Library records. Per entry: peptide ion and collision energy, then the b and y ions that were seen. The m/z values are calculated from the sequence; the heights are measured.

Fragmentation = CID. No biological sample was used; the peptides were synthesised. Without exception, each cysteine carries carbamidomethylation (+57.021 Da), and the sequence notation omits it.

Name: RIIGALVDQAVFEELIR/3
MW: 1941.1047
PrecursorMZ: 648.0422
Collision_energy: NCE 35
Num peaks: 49
201.147 1 y3^2+
256.171 1 b5^2+
270.192 1 b2
288.203 28 y2
312.713 1 b6^2+
330.190 1 y5^2+
362.247 2 b7^2+
383.277 1 b3
401.287 9 y3
403.724 5 y6^2+
419.761 2 b8^2+
440.298 1 b4
453.258 7 y7^2+
483.790 6 b9^2+
488.777 2 y8^2+
511.335 4 b5
519.309 36 b10^2+
530.330 18 y4
552.806 3 y9^2+
568.843 32 b11^2+
610.320 4 y10^2+
624.419 8 b6
642.377 1 b12^2+
659.372 19 y5
706.898 23 b13^2+
716.396 2 y12^2+
723.488 9 b7
751.914 1 y13^2+
771.420 38 b14^2+
780.425 1 y14^2+
806.441 61 y6
827.962 100 b15^2+
836.967 1 y15^2+
838.515 2 b8
884.504 72 b16^2+
893.509 1 y16^2+
905.509 28 y7
966.573 3 b9
976.546 7 y8
1037.610 9 b10
1104.605 1 y9
1136.679 4 b11
1219.632 2 y10
1283.747 1 b12
1318.700 1 y11
1412.790 1 b13
1431.784 1 y12
1541.832 1 b14
1654.916 1 b15

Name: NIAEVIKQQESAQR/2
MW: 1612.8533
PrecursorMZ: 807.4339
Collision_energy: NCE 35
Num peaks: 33
228.134 2 b2
299.171 9 b3
303.178 2 y2
374.215 6 y3
428.214 26 b4
461.247 39 y4
487.754 4 y8^2+
512.793 1 b9^2+
527.282 36 b5
544.296 5 y9^2+
577.314 2 b10^2+
590.289 20 y5
593.831 12 y10^2+
640.366 21 b6
656.349 1 b12^2+
658.352 14 y11^2+
693.870 59 y12^2+
718.348 40 y6
720.378 1 b13^2+
750.412 8 y13^2+
768.461 5 b7
846.406 99 y7
896.520 17 b8
974.501 100 y8
1024.579 10 b9
1087.585 80 y9
1153.621 20 b10
1186.654 32 y10
1240.653 4 b11
1311.690 3 b12
1315.696 16 y11
1386.734 15 y12
1439.749 7 b13

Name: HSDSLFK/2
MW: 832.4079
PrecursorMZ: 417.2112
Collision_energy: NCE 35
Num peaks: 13
147.113 50 y1
214.082 3 b4^2+
225.098 25 b2
294.181 43 y2
305.166 5 y5^2+
340.125 34 b3
344.158 7 b6^2+
427.157 10 b4
494.297 49 y4
540.241 34 b5
609.324 32 y5
687.310 100 b6
696.356 93 y6

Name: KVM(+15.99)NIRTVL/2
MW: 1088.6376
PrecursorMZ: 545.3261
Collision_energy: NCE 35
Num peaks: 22
228.171 7 b2
231.170 4 y2
245.128 1 b4^2+
301.205 1 y5^2+
332.218 1 y3
358.227 4 y6^2+
375.206 5 b3
379.721 11 b6^2+
430.245 14 b7^2+
431.744 6 y7^2+
479.779 100 b8^2+
481.279 8 y8^2+
488.319 68 y4
489.249 18 b4
601.403 11 y5
602.333 8 b5
715.446 30 y6
758.434 6 b6
859.482 1 b7
862.482 67 y7
958.550 2 b8
961.550 51 y8

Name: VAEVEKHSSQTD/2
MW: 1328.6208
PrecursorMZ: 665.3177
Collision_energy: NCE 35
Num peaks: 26
235.092 9 y2
300.155 29 b3
363.151 1 y3
399.224 9 b4
401.688 2 y7^2+
440.730 3 b8^2+
450.183 2 y4
466.209 3 y8^2+
484.246 3 b9^2+
515.744 14 y9^2+
528.266 7 b5
537.215 4 y5
548.275 23 b10^2+
580.265 55 y10^2+
598.799 31 b11^2+
615.784 44 y11^2+
656.361 100 b6
674.274 11 y6
802.369 36 y7
880.452 23 b8
931.412 35 y8
967.484 8 b9
1030.480 20 y9
1095.543 9 b10
1159.523 6 y10
1230.560 2 y11